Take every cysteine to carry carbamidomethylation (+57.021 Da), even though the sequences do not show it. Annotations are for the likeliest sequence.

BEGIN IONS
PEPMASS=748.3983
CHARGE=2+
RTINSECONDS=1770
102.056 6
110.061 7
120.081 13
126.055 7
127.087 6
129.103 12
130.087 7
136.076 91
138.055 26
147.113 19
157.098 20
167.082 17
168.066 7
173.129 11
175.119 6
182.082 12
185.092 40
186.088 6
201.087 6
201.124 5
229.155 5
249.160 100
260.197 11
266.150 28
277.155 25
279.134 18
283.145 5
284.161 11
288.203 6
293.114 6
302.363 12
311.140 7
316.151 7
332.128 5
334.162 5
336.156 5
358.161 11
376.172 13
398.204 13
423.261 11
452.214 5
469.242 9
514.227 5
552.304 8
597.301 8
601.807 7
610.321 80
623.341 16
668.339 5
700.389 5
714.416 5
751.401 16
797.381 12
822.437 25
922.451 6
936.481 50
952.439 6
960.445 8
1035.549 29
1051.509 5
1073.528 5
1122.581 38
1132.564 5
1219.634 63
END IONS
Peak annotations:
  147.113 y1 +K
  260.197 y2 +L
  423.261 y3 +Y
  552.304 y4 +E
  623.341 y5 +A
  751.401 y6 +Q
  822.437 y7 +A
  936.481 y8 +N
  1035.549 y9 +V
  1122.581 y10 +S
  1219.634 y11 +P
  610.321 y11++
  277.155 b2 +YL
  1073.528 b10
  129.103 y1-H2O
  130.087 y1-NH3
  601.807 y11-NH3++
  249.160 a2
  157.098 int(PS-CO)
  167.082 int(PS-H2O)
  185.092 int(PS)
  186.088 int(NA)
  201.087 int(AE)
  266.150 int(PSV-H2O)
  284.161 int(PSV)
  293.114 int(EY)
  398.204 int(PSVN)
  469.242 int(PSVNA)
  597.301 int(PSVNAQ)
  102.056 immonium E
  136.076 immonium Y
Best candidate: YLPSVNAQAEYLK
Conf.: 0.99
Competing matches: none
Modifications: none; Formula: C69H106N16O21; Theoretical neutral mass: 1494.7718 Da; Mass error: +6.8 ppm; Matched intensity: 75%; Cleavages seen: 11 of 12; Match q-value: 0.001; Protein: Peptidoglycan-associated lipoprotein (pal, P26493); Position in protein: 83-95; Organism: Legionella pneumophila; Precursor neutral mass: 1494.782 Da

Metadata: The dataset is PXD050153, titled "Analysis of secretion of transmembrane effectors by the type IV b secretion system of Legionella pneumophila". Biological source: Legionella pneumophila. Proteolysis was carried out with trypsin. Fragmentation was carried out by HCD, with Q Exactive as the instrument.